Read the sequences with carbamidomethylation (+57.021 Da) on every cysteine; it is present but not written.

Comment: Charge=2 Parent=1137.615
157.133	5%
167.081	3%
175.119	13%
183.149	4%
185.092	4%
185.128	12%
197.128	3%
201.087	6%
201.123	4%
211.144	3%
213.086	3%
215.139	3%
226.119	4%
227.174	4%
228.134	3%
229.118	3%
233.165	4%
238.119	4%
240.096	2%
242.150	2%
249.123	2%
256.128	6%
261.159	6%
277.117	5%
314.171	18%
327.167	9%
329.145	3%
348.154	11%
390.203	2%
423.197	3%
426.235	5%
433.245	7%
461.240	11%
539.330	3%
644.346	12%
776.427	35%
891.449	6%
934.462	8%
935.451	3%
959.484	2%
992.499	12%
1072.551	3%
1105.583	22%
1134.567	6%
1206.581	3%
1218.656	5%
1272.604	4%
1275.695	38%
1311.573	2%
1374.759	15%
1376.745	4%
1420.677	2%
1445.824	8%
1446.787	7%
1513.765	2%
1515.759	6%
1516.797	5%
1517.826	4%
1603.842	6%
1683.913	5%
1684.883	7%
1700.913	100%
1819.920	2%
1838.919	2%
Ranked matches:
* LAEFLPSAAVGILTDSSTNIVR (99%)
Molecular formula: C101H168N26O33
Calculated monoisotopic mass: 2273.2267 Da
Cleavages seen: 12 of 21
Fragment matches: y1 175.12, y7 776.43, y8 891.45, y9 992.50, y10 1105.58, y11 1218.66, y12 1275.70, y13 1374.76, y17 1700.91, b2 185.13, b3 314.17, b4 461.24, a2 157.13, a4 433.25, internal PS-H2O 167.08, internal LP-CO 183.15, internal PS 185.09, internal LT-H2O 197.13, internal AE 201.09, internal LP 211.14, internal LT 215.14, internal IL 227.17, internal NI 228.13, internal FL-CO 233.17, internal PSA-H2O 238.12, internal AAV 242.15, internal EF-CO 249.12, internal PSA 256.13, internal FL 261.16, internal EF 277.12, internal PSAA 327.17, internal AEF 348.15, internal EFL 390.20, internal PSAAV 426.24

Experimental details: Sample organism: Schistosoma mansoni. Sample conditions: material: male posterior third (back end); time: adult, 45 days after mouse infection; sex: male. Proteins were digested with trypsin.